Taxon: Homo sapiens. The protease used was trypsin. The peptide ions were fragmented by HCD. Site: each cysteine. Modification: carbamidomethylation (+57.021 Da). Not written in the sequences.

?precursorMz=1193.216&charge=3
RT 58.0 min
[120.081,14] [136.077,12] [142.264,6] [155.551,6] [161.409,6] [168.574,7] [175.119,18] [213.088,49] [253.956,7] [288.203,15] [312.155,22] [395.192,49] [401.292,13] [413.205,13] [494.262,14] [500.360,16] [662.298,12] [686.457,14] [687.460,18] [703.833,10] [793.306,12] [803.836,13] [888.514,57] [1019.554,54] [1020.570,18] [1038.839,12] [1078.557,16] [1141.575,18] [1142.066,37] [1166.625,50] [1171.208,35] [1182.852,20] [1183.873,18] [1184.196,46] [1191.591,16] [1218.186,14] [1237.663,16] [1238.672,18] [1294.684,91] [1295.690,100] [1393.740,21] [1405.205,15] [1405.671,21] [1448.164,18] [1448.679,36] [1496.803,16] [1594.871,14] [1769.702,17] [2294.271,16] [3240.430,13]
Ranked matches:
1) [Acetyl]-MFGQSISGGIDMDGNGYPDVTVGAFMSDSVVLLR, 0.90
Modifications: acetylation on the N-terminus | Formula: C155H241N39O52S3 | Explained intensity: 47% | Bond coverage: 11 of 33 | From protein: Integrin alpha-9 (ITGA9, Q13797) | Species: Homo sapiens | Measured neutral mass: 3576.626 Da | Residues the ladder does not order: M1-T21, S27-D28, S29-V30
Assigned peaks:
120.081: immonium F
136.077: immonium Y
175.119: y1
288.203: y2
312.155: int(PDV)
401.292: y3
413.205: int(PDVT)
500.360: y4
686.457: y6
888.514: y8
1019.554: y9
1166.625: y10
1237.663: y11
1238.672: y11 isotope
1294.684: y12
1295.690: y12 isotope
1393.740: y13